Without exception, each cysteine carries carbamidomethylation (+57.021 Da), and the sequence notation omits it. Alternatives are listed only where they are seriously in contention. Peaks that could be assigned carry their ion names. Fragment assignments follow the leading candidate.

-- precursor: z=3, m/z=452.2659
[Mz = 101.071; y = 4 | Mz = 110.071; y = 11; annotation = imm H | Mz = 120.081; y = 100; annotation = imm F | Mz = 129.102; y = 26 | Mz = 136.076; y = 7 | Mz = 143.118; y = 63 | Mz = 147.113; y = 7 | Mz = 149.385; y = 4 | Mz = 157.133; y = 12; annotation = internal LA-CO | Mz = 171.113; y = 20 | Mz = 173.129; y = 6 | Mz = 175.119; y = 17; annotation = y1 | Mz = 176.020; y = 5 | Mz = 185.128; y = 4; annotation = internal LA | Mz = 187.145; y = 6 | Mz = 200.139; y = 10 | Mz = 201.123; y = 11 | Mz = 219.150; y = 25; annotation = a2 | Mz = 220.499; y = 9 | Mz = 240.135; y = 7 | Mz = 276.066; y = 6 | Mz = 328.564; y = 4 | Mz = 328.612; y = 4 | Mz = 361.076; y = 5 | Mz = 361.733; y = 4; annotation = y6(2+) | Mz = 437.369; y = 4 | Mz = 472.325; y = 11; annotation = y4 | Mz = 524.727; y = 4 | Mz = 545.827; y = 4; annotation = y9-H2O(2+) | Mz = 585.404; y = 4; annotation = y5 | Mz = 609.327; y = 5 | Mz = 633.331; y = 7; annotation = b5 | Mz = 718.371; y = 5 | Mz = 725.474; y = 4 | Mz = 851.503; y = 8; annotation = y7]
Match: FVEKEHLALIR, probability 98%
PTMs: none; Chemical formula: C63H103N17O16; Monoisotopic mass: 1353.7769 Da; Explained intensity: 48%; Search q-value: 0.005; Measured neutral mass: 1353.776 Da; Order not fixed by the main ion series: F1-K4, A8-I10

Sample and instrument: The protease used was trypsin. Source instrument: Orbitrap Fusion. Fragment peaks have been charge-reduced to 1+ wherever their charge could be determined.